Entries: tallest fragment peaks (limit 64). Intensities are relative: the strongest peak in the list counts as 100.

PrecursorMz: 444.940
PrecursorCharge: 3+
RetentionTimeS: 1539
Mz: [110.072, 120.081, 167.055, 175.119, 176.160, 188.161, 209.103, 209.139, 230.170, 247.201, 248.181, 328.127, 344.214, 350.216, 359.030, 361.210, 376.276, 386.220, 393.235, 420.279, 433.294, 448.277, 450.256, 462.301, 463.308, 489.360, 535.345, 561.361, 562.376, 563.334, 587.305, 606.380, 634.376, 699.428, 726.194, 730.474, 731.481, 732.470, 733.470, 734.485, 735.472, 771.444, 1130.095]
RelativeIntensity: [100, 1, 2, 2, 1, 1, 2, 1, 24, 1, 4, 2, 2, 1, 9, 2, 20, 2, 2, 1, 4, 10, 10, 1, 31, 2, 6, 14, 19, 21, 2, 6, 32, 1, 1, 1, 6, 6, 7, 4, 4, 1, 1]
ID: [TMT6plex]-YGLAHVSK[TMT6plex]
Match probability: 99%
Alternative assignments: none close
Elemental formula: C56[13C]8H103N13[15N]2O15; Monoisotopic mass: 1331.7967 Da; Explained intensity: 75%; Bond coverage: 7 of 7; Order not shown by the fragments: none
Fragment assignments: [(376.28, "y1+"), (463.31, "y2+"), (562.38, "y3+"), (699.43, "y4+"), (350.22, "y4++"), (393.24, "b1+"), (450.26, "b2+"), (563.33, "b3+"), (634.38, "b4+"), (771.44, "b5+"), (386.22, "b5++"), (535.35, "a3+"), (606.38, "a4+"), (209.10, "int AH"), (110.07, "imm. H"), (230.17, "intact tag")]

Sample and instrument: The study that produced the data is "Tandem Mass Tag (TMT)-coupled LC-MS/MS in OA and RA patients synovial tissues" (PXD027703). The sample was taken from Homo sapiens. Recorded for this sample: run type: fraction series; material: synovial tissue; mixed groups: rheumatoid arthritis pools and osteoarthritis pools; extract: high pH reversed-phase peptide fraction. Proteolysis: trypsin. Instrument: Q Exactive (fragmentation by HCD).